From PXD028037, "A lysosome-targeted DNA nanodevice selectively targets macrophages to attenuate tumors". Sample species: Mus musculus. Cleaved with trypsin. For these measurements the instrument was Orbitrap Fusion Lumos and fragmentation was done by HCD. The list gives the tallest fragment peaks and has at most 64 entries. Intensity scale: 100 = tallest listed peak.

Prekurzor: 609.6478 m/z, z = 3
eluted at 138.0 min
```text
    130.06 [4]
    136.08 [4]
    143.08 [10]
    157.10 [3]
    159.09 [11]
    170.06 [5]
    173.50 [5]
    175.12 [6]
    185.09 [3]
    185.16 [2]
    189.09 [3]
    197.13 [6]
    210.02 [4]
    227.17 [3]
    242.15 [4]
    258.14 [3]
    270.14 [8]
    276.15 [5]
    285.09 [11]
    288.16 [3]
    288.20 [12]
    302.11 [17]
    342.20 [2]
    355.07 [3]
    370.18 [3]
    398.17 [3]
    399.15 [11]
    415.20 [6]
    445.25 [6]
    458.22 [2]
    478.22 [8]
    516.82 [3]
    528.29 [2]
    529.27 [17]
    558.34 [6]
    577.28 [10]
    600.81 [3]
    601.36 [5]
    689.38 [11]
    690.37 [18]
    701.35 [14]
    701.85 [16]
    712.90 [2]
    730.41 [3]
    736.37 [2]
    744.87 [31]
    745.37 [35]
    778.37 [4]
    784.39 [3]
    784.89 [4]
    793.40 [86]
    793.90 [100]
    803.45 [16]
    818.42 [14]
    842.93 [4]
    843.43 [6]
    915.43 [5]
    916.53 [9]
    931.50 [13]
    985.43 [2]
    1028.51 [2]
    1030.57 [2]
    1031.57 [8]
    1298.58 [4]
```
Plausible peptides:
1. AAVPSGASTGIYEALELR plus a sodium ion in place of a proton (+21.982 Da), site not determined | 40%
Precursor neutral mass: 1825.922 Da
Fragment matches: 793.90 = y15++ M+1 | 793.40 = y15++ | 745.37 = y14++ M+1 | 744.87 = y14++ | 529.27 = y15+++ | 701.85 = y13++ M+1 | 701.35 = y13++ | 288.20 = y2 | 143.08 = b2 | 175.12 = y1 | 843.43 = y16++ M+1 | 601.36 = y5 | 842.93 = y16++ | 242.15 = b3 | 784.89 = y15-H2O++ M+1 | 136.08 = Imm-Y | 784.39 = y15-H2O++